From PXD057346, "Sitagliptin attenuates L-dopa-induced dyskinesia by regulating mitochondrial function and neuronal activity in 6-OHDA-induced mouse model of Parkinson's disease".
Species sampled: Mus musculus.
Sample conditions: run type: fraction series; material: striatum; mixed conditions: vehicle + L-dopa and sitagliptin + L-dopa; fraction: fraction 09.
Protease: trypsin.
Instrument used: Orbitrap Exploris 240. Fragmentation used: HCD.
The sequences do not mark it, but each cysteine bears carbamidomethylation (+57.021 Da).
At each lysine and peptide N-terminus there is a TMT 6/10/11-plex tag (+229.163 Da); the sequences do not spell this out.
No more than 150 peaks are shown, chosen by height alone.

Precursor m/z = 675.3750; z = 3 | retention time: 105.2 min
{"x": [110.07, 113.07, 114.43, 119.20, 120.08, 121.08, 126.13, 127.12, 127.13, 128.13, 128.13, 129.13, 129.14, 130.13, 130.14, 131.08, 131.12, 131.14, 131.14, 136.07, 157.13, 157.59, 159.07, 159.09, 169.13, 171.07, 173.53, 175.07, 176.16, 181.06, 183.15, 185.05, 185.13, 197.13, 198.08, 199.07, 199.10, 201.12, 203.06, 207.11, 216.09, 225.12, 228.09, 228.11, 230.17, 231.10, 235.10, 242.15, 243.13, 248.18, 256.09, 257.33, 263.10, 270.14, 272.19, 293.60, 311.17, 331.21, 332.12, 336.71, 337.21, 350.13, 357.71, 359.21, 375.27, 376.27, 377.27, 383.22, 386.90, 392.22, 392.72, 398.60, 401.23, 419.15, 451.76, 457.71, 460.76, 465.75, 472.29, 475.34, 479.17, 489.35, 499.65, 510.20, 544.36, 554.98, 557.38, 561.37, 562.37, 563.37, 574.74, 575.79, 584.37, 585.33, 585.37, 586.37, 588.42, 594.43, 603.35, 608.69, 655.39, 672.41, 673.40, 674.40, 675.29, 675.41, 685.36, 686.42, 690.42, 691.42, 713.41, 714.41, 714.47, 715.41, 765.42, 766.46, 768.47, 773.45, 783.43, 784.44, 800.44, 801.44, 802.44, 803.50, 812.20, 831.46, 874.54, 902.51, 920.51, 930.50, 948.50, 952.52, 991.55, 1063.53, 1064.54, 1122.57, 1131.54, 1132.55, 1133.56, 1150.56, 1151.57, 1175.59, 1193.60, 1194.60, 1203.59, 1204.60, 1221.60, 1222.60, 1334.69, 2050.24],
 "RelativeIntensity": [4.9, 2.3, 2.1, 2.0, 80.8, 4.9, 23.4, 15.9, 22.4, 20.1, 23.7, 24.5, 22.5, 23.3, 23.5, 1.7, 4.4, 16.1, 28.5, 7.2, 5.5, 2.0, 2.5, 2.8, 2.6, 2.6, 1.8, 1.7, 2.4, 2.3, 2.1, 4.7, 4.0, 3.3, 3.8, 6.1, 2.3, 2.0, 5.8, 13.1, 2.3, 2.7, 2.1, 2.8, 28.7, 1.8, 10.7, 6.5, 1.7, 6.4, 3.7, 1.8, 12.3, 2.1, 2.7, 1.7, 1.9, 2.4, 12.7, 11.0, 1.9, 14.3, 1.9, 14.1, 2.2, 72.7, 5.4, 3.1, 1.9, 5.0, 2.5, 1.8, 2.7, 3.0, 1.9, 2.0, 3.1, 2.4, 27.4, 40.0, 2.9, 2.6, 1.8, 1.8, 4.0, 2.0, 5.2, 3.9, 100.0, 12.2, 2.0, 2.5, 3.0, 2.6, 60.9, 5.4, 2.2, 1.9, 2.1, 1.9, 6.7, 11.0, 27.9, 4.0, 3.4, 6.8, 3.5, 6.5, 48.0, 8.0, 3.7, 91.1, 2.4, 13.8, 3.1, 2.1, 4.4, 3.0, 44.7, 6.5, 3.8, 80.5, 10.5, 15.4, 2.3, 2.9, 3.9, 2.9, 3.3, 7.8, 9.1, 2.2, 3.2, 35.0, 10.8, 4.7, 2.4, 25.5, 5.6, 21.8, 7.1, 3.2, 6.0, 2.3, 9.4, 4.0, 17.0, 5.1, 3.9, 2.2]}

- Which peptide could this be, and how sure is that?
  1. ELLESFDSALQSVK [almost certain, 99%]

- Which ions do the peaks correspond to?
  Imm-F 120.08, Imm-F iso1 121.08, tag reporter 126.13, tag reporter 127.12, tag reporter 127.13, tag reporter 128.13, tag reporter 128.13, tag reporter 129.13, tag reporter 129.14, tag reporter 130.13, tag reporter 130.14, int. SA-CO 131.08, tag reporter 131.14, tag reporter 131.14, int. AL-CO 157.13, int. SA 159.07, int. DS-CO 175.07, int. DS-H2O 185.05, int. AL 185.13, int. QS-H2O 198.08, int. DS 203.06, int. SF-CO 207.11, int. QS 216.09, int. LE-H2O 225.12, cleaved tag 230.17, int. SF 235.10, int. LQ 242.15, int. LE 243.13, int. FD 263.10, a1+ 331.21, int. SFD-H2O 332.12, y4-H2O++ 336.71, y4-H2O++ iso1 337.21, int. SFD 350.13, b1+ 359.21, y1+ 376.27, y1+ iso1 377.27, b2+ 472.29, y2+ 475.34, int. ESFD 479.17, y3-H2O+ 544.36, a3+ 557.38, y3+ 562.37, y3+ iso1 563.37, b3+ 585.37, b3+ iso1 586.37, y4-H2O+ 672.41, y4-NH3+ 673.40, y4-NH3+ iso1 674.40, a4+ 686.42, y4+ 690.42, y4+ iso1 691.42, b4+ 714.41, b4+ iso1 715.41, a5+ 773.45, b5-H2O+ 783.43, b5-H2O+ iso1 784.44, b5+ 801.44, b5+ iso1 802.44, y5+ 803.50, y6+ 874.54, a6+ 920.51, b6-H2O+ 930.50, b6+ 948.50, b7+ 1063.53, b7+ iso1 1064.54, a8+ 1122.57, b8-H2O+ 1132.55, b8-H2O+ iso1 1133.56, b8+ 1150.56, b8+ iso1 1151.57, a9+ 1193.60, a9+ iso1 1194.60, b9-H2O+ 1203.59, b9-H2O+ iso1 1204.60, b9+ 1221.60, b9+ iso1 1222.60, b10+ 1334.69